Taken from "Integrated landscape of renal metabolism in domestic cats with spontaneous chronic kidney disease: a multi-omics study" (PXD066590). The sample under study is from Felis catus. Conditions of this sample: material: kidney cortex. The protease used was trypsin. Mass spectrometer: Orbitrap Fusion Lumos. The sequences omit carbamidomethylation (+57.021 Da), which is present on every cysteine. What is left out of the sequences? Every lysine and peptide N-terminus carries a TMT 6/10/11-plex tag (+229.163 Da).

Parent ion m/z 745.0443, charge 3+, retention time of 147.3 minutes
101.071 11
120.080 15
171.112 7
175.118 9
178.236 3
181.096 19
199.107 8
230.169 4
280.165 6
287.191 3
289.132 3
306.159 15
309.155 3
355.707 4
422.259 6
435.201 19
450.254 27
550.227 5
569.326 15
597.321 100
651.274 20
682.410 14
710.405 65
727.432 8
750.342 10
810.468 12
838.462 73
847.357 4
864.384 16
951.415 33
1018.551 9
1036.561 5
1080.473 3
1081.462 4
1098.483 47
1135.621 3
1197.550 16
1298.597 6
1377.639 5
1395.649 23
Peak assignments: imm(Q) = 101.07, imm(F) = 120.08, int PT-CO = 171.11, y1 = 175.12, int PT-H2O = 181.10, int PT = 199.11, whole tag = 230.17, b1 = 287.19, y2-NH3 = 289.13, y2 = 306.16, a2 = 422.26, y3 = 435.20, b2 = 450.25, y4 = 550.23, a3 = 569.33, b3 = 597.32, y5 = 651.27, a4 = 682.41, b4 = 710.41, y6 = 750.34, a5 = 810.47, b5 = 838.46, y7-NH3 = 847.36, y7 = 864.38, y8 = 951.42, b7-H2O = 1018.55, b7 = 1036.56, y9-H2O = 1080.47, y9-NH3 = 1081.46, y9 = 1098.48, b8 = 1135.62, y10 = 1197.55, y11 = 1298.60, y12-H2O = 1377.64, y12 = 1395.65
Candidate peptides:
1. GYFIQPTVFSNVTDEMR, high, 99%
PTMs: only the fixed ones | Molecular formula: C98[13C]4H154N23[15N]O30S | Calculated mass: 2232.1088 Da | Matched intensity: 96% | Cleavages seen: 16 of 16 | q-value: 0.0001 | Residues whose order the peaks leave open: none